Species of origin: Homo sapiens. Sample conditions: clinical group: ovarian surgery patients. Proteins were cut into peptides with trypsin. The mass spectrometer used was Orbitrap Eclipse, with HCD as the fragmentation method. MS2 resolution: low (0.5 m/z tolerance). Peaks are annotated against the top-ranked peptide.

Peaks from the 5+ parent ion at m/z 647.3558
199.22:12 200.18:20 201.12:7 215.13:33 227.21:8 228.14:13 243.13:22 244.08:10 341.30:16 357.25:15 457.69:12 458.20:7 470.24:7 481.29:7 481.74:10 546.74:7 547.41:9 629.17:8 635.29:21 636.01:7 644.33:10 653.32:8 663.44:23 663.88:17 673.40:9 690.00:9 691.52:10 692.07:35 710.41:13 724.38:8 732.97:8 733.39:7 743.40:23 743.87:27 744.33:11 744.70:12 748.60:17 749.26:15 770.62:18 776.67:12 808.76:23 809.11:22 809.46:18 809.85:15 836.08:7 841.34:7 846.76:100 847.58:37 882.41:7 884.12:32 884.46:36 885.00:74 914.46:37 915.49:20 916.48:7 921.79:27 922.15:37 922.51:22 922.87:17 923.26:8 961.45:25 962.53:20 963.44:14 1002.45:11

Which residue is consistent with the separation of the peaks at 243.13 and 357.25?
For a gap of 114.12, the match is asparagine (N), with residue mass 114.04.

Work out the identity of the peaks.
215.13 a2; 243.13 b2; 357.25 b3; 457.69 y8++; 470.24 b4; 673.40 y12++; 732.97 y19+++; 770.62 y20+++; 809.46 b7; 846.76 y22+++; 884.46 y23+++; 914.46 y8; 915.49 y8 isotope; 922.15 y24+++

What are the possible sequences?
LENLLLLDLQHNRLSDGVFKPDTFHGLK [secure, 99%]

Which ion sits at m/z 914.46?
m/z 914.46 is assigned as y8, that is, the last 8 residues (PDTFHGLK), charge 1+.

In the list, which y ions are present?
y8, y12, y19, y20, y22, y23 and y24.